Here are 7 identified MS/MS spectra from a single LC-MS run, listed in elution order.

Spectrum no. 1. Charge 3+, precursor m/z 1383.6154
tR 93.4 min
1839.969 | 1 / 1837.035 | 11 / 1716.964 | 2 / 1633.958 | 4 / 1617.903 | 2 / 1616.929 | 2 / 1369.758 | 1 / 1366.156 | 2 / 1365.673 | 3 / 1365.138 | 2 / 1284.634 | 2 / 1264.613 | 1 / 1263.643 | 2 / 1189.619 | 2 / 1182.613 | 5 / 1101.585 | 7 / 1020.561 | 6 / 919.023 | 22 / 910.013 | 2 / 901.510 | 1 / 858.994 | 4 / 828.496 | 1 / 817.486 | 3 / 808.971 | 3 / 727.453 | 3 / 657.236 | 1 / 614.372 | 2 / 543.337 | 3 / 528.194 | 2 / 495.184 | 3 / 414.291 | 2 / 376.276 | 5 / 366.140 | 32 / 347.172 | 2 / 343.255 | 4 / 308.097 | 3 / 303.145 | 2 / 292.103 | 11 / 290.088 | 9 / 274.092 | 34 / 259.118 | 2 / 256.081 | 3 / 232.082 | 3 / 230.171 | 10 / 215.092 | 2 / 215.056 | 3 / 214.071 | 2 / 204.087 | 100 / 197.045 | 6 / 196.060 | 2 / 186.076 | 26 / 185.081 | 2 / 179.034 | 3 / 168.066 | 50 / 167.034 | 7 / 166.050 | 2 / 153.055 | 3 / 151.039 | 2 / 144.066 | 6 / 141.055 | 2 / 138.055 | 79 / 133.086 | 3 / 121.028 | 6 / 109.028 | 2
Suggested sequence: [TMT6plex]-LAEALTTSQNK[TMT6plex] carrying about 2515 Da of N-glycan of unsettled composition
Chance of being right: 90%
Fragment matches: {"138.055": "oxonium HexNAc fragment", "144.066": "oxonium HexNAc fragment", "168.066": "oxonium HexNAc-2H2O", "186.076": "oxonium HexNAc-H2O", "204.087": "oxonium HexNAc", "230.171": "whole tag", "343.255": "b_1", "366.140": "oxonium HexHexNAc", "376.276": "y_1", "414.291": "b_2", "528.194": "oxonium Hex2HexNAc", "543.337": "b_3", "614.372": "b_4", "727.453": "b_5", "817.486": "Y0^2+", "828.496": "b_6", "919.023": "Y1^2+", "1020.561": "Y2^2+", "1101.585": "Y3^2+", "1182.613": "Y4^2+", "1263.643": "Y5^2+", "1633.958": "Y0", "1837.035": "Y1"}

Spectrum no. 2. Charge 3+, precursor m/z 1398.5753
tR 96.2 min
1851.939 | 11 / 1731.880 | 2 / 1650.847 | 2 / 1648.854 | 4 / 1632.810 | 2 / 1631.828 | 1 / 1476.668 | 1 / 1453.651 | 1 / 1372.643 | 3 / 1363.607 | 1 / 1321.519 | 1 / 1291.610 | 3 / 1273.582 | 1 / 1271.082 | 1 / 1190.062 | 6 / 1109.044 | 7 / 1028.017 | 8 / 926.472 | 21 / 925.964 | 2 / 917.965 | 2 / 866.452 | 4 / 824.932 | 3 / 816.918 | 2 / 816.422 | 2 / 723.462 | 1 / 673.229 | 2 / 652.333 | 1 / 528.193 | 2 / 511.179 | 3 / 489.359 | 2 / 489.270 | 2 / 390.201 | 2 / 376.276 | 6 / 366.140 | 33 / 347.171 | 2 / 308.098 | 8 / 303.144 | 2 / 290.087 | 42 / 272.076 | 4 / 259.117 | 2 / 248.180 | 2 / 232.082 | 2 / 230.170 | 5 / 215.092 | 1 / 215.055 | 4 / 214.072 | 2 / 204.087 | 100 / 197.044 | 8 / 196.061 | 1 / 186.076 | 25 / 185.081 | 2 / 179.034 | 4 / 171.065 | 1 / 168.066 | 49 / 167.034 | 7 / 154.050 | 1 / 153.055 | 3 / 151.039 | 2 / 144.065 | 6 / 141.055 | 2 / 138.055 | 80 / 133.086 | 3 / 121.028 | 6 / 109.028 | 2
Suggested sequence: [TMT6plex]-C[Carbamidomethyl]VYN[Glycan:HexNAc4Hex5NeuGc3]C[Carbamidomethyl]SFIK[TMT6plex] with an M+1 precursor
Chance of being right: 90%
Fragment matches: {"138.055": "oxonium HexNAc fragment", "144.065": "oxonium HexNAc fragment", "168.066": "oxonium HexNAc-2H2O", "186.076": "oxonium HexNAc-H2O", "204.087": "oxonium HexNAc", "230.170": "whole tag", "290.087": "oxonium NeuGc-H2O", "308.098": "oxonium NeuGc", "366.140": "oxonium HexHexNAc", "376.276": "y_1", "390.201": "b_1", "489.270": "b_2", "489.359": "y_2", "528.193": "oxonium Hex2HexNAc", "652.333": "b_3", "723.462": "y_4", "824.932": "Y0^2+", "926.472": "Y1^2+", "1028.017": "Y2^2+", "1109.044": "Y3^2+", "1190.062": "Y4^2+", "1271.082": "Y5^2+", "1273.582": "b_8", "1648.854": "Y0", "1851.939": "Y1"}

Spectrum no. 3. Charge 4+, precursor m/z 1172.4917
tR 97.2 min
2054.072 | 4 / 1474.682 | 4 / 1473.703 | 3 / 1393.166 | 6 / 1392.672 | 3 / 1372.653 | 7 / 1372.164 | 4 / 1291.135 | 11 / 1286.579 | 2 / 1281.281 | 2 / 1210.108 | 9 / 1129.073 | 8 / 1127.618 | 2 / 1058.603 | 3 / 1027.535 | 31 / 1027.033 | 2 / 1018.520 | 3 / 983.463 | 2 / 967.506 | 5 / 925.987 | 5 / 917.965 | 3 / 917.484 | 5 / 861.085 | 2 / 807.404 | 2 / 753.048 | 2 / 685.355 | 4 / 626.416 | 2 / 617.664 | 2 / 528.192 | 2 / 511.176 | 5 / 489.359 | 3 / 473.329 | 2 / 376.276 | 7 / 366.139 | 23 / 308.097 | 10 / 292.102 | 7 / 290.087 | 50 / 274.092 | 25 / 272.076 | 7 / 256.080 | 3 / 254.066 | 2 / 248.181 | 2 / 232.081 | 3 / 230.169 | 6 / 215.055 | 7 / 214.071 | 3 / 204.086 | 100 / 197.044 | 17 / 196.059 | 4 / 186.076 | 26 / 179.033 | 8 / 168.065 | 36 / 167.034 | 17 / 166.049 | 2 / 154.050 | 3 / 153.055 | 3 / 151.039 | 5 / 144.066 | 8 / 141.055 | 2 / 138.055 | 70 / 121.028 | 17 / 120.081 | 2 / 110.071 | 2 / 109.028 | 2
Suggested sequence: [TMT6plex]-NENFN[Glycan:HexNAc4Hex7NeuAc2NeuGc1]FTEHLK[TMT6plex]
Chance of being right: 90%
Fragment matches: {"110.071": "imm(H)", "120.081": "imm(F)", "138.055": "oxonium HexNAc fragment", "144.066": "oxonium HexNAc fragment", "168.065": "oxonium HexNAc-2H2O", "186.076": "oxonium HexNAc-H2O", "204.086": "oxonium HexNAc", "230.169": "whole tag", "274.092": "oxonium NeuAc-H2O", "290.087": "oxonium NeuGc-H2O", "292.102": "oxonium NeuAc", "308.097": "oxonium NeuGc", "366.139": "oxonium HexHexNAc", "376.276": "y_1", "489.359": "y_2", "528.192": "oxonium Hex2HexNAc", "617.664": "Y0^3+", "626.416": "y_3", "685.355": "Y1^3+", "753.048": "Y2^3+", "861.085": "Y4^3+", "925.987": "Y0^2+", "1027.535": "Y1^2+", "1129.073": "Y2^2+", "1210.108": "Y3^2+", "1291.135": "Y4^2+", "1372.164": "Y5^2+", "2054.072": "Y1"}

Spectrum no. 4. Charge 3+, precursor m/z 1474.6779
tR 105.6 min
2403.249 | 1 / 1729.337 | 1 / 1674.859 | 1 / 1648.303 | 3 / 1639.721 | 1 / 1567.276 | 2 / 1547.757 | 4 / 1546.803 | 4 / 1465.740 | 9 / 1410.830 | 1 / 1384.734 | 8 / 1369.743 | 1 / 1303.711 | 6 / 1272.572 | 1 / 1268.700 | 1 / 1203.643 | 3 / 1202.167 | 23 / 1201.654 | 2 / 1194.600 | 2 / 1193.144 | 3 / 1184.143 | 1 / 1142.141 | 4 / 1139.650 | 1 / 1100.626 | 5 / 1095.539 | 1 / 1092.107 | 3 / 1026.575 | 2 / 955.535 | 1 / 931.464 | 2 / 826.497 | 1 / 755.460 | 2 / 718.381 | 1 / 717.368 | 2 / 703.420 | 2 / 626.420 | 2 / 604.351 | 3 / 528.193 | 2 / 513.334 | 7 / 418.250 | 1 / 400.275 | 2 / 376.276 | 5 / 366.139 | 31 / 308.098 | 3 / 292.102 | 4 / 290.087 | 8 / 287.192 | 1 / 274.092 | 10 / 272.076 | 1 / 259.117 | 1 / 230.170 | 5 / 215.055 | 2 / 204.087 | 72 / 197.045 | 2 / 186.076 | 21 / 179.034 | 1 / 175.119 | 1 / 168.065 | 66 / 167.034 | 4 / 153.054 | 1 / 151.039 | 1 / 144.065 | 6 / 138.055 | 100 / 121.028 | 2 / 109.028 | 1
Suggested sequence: [TMT6plex]-GLGFN[Glycan:HexNAc4Hex5NeuAc1NeuGc1]LTELAEAEIHK[TMT6plex] with an M+1 precursor
Chance of being right: 90%
Fragment matches: {"138.055": "oxonium HexNAc fragment", "144.065": "oxonium HexNAc fragment", "168.065": "oxonium HexNAc-2H2O", "186.076": "oxonium HexNAc-H2O", "204.087": "oxonium HexNAc", "230.170": "whole tag", "274.092": "oxonium NeuAc-H2O", "287.192": "b_1", "290.087": "oxonium NeuGc-H2O", "292.102": "oxonium NeuAc", "308.098": "oxonium NeuGc", "366.139": "oxonium HexHexNAc", "376.276": "y_1", "400.275": "b_2", "513.334": "y_2", "528.193": "oxonium Hex2HexNAc", "626.420": "y_3", "755.460": "y_4", "826.497": "y_5", "955.535": "y_6", "1026.575": "y_7", "1100.626": "Y0^2+", "1139.650": "y_8", "1202.167": "Y1^2+", "1268.700": "y_9", "1303.711": "Y2^2+", "1369.743": "y_10", "1384.734": "Y3^2+", "1465.740": "Y4^2+"}

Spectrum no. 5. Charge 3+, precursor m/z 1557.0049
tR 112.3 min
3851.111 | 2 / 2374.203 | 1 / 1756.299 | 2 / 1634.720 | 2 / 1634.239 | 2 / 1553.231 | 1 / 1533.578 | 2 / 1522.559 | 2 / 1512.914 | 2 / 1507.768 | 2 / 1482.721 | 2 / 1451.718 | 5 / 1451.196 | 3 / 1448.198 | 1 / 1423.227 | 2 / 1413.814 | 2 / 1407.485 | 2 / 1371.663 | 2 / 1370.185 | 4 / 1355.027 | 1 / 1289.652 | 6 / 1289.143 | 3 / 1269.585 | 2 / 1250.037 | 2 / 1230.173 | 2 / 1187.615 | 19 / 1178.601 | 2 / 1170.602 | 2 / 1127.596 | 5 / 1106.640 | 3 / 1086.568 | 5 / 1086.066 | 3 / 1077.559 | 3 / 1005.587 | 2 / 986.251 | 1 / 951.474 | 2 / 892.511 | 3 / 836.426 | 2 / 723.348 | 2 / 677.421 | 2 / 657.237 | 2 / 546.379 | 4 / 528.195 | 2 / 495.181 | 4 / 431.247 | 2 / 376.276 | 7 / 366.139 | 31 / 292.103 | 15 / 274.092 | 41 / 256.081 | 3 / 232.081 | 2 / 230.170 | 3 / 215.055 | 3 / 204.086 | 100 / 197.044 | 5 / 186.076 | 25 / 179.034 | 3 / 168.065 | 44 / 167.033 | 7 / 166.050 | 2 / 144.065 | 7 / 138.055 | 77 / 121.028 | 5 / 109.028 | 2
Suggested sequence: [TMT6plex]-SNYELN[Glycan:HexNAc4Hex5NeuAc3]DTLSQMGIK[TMT6plex] with an M+2 precursor
Chance of being right: 90%
Fragment matches: {"138.055": "oxonium HexNAc fragment", "144.065": "oxonium HexNAc fragment", "168.065": "oxonium HexNAc-2H2O", "186.076": "oxonium HexNAc-H2O", "204.086": "oxonium HexNAc", "230.170": "whole tag", "274.092": "oxonium NeuAc-H2O", "292.103": "oxonium NeuAc", "366.139": "oxonium HexHexNAc", "376.276": "y_1", "431.247": "b_2", "528.195": "oxonium Hex2HexNAc", "546.379": "y_3", "657.237": "oxonium HexHexNAcNeuAc", "677.421": "y_4", "723.348": "b_4", "836.426": "b_5", "892.511": "y_6", "1005.587": "y_7", "1086.066": "Y0^2+", "1086.568": "Y0^2+ iso1", "1106.640": "y_8", "1187.615": "Y1^2+", "1289.143": "Y2^2+", "1289.652": "Y2^2+ iso1", "1370.185": "Y3^2+", "1451.196": "Y4^2+", "2374.203": "Y1"}

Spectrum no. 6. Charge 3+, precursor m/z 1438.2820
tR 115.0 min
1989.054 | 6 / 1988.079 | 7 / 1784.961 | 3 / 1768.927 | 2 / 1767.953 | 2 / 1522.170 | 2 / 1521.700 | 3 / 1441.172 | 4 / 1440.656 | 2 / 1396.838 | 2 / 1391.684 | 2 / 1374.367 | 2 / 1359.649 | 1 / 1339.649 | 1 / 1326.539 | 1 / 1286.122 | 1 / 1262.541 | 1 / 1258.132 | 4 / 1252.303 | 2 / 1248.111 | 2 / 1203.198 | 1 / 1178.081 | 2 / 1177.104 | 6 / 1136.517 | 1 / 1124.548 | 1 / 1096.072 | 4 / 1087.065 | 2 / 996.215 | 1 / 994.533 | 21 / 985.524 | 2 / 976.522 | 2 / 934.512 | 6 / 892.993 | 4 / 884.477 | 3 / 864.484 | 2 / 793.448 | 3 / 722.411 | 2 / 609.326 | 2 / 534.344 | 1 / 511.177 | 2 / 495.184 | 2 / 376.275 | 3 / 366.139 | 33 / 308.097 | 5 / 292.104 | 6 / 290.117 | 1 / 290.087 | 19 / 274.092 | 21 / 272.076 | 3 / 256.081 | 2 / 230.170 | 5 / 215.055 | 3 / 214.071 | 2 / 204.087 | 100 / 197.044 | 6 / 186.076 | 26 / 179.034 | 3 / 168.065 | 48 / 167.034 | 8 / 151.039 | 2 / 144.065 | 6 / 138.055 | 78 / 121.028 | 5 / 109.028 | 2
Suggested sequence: [TMT6plex]-TFMLAASWN[Glycan:HexNAc4Hex5NeuAc1NeuGc2]GTK[TMT6plex]
Chance of being right: 90%
Fragment matches: {"138.055": "oxonium HexNAc fragment", "144.065": "oxonium HexNAc fragment", "168.065": "oxonium HexNAc-2H2O", "186.076": "oxonium HexNAc-H2O", "204.087": "oxonium HexNAc", "230.170": "whole tag", "274.092": "oxonium NeuAc-H2O", "290.087": "oxonium NeuGc-H2O", "292.104": "oxonium NeuAc", "308.097": "oxonium NeuGc", "366.139": "oxonium HexHexNAc", "376.275": "y_1", "534.344": "y_3", "609.326": "b_3", "722.411": "b_4", "793.448": "b_5", "864.484": "b_6", "892.993": "Y0^2+", "994.533": "Y1^2+", "1096.072": "Y2^2+", "1177.104": "Y3^2+", "1258.132": "Y4^2+", "1391.684": "b_11-18", "1784.961": "Y0"}

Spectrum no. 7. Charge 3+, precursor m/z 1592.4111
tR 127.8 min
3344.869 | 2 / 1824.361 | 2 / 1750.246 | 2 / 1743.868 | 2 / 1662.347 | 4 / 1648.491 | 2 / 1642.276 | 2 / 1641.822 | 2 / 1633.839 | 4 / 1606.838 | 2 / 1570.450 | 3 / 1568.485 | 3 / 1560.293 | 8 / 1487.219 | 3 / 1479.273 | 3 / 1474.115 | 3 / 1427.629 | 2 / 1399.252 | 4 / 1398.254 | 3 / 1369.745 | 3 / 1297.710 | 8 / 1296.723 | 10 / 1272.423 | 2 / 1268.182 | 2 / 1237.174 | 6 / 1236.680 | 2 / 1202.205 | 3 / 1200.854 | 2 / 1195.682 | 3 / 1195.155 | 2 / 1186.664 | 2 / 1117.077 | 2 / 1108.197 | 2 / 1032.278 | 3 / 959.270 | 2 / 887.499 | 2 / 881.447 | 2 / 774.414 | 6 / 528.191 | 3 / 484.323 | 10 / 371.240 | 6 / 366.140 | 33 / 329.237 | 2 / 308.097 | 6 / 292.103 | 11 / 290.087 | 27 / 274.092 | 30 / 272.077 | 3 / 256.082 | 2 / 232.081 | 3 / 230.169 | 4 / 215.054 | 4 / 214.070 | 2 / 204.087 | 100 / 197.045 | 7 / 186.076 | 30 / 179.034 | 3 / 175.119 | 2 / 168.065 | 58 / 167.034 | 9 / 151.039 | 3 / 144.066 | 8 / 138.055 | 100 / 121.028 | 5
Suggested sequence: [TMT6plex]-VTNETLTLTFTVLQDIPVR carrying about 2385 Da of N-glycan of unsettled composition, taking the precursor as the M+1 isotope peak
Chance of being right: 90%
Fragment matches: {"138.055": "oxonium HexNAc fragment", "144.066": "oxonium HexNAc fragment", "168.065": "oxonium HexNAc-2H2O", "175.119": "y_1", "186.076": "oxonium HexNAc-H2O", "204.087": "oxonium HexNAc", "230.169": "whole tag", "329.237": "b_1", "366.140": "oxonium HexHexNAc", "371.240": "y_3", "484.323": "y_4", "528.191": "oxonium Hex2HexNAc", "774.414": "b_5", "887.499": "b_6", "1296.723": "Y1^2+", "1369.745": "Y1+Fuc^2+", "1398.254": "Y2^2+", "1479.273": "Y3^2+", "1560.293": "Y4^2+"}

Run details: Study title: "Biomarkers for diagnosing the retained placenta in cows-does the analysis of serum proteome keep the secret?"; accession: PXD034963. The sample under study is from Bos taurus. The study asked whether the serum proteome of dairy cows reveals biomarkers of retained placenta. Serum collected 12-24 h after calving from 9 cows with retained placenta and 6 with physiologic puerperium was compared by TMT-labelled LC-MS/MS, with each run holding five samples plus a pooled internal standard. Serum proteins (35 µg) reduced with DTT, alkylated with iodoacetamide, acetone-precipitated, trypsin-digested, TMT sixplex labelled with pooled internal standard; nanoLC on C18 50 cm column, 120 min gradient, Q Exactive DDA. Experimental condition: material: serum; time: 12-24 h after calving; mixed groups: retained placenta and physiologic puerperium samples plus pooled internal standard. Protease for the digest: trypsin. Recorded on Q Exactive.